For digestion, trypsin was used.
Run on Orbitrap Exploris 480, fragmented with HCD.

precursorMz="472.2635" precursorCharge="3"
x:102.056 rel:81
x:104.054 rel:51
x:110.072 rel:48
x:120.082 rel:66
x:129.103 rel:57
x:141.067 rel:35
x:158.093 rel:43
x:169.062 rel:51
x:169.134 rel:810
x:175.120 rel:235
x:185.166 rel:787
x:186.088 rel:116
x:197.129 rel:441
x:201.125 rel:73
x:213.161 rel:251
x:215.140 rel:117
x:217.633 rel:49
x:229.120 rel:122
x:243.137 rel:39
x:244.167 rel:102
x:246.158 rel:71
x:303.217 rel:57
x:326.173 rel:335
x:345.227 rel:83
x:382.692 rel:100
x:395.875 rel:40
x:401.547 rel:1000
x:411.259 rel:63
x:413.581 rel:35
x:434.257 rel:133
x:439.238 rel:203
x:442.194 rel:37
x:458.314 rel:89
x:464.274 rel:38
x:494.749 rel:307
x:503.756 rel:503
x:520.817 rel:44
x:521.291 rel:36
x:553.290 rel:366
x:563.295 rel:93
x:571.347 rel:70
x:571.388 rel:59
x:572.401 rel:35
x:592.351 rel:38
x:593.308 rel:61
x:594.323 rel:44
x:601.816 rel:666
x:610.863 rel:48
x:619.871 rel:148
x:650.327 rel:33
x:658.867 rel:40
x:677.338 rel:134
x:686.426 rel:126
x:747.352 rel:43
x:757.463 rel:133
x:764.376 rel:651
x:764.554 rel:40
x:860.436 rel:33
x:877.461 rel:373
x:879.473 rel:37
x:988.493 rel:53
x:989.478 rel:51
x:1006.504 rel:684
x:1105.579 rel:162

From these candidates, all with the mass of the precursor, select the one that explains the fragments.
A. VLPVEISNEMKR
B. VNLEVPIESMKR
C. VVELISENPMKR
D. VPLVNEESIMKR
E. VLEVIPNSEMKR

Choice A (VLPVEISNEMKR). Matched b and y ion counts: 16 for A, 6 for B, 4 for C, 9 for D and 10 for E.

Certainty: 0.99
Peak identities:
ion	m/z
y1	175.120
y2	303.217
y3	434.257
y3^2	217.633
y4	563.295
y5	677.338
y6	764.376
y6^2	382.692
y7	877.461
y7^2	439.238
y8	1006.504
y8^2	503.756
y9	1105.579
y9^2	553.290
y10^2	601.816
y10^3	401.547
b2	213.161
y1-NH3	158.093
y6-NH3	747.352
y7-NH3	860.436
y8-H2O	988.493
y8-NH3	989.478
y8-H2O^2	494.749
y10-NH3^2	593.308
a2	185.166
internal-PV-CO	169.134
internal-PV	197.129
internal-IS	201.125
internal-EI-CO	215.140
internal-VE	229.120
internal-EI	243.137
internal-PVE	326.173
imm. E	102.056
imm. M	104.054
Another precursor seems to contribute: ANADLIGLR (2+, m/z 471.78): b2 186.088, y3 345.227, y4 458.314, y6 686.426, y7 757.463